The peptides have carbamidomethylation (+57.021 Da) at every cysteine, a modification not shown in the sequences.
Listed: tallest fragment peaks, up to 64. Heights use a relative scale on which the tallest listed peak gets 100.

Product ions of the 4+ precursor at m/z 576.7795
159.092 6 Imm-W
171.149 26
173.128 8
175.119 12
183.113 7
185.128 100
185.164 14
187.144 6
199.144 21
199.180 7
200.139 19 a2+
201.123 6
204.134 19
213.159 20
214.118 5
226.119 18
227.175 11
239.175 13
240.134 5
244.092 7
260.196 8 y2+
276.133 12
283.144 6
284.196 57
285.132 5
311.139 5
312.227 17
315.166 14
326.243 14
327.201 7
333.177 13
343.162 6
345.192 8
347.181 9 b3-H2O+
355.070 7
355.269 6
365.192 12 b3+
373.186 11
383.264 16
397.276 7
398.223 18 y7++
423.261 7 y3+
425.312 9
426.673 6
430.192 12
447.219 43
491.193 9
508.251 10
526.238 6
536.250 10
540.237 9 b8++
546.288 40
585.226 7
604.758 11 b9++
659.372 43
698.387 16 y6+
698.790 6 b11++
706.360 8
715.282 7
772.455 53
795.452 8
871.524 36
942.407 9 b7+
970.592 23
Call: NIHFEWDHEMGIPGAFYIK, probability 0.95
Mods: none | Molecular formula: C109H150N26O28S | Theoretical neutral mass: 2303.0834 Da | Error: +2.4 ppm | Explained intensity: 13% | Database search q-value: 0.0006 | Neutral mass: 2303.089 Da | Termini: one end was not made by the enzyme

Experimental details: Proteins were subjected to digestion with trypsin. Ions fragmented via HCD.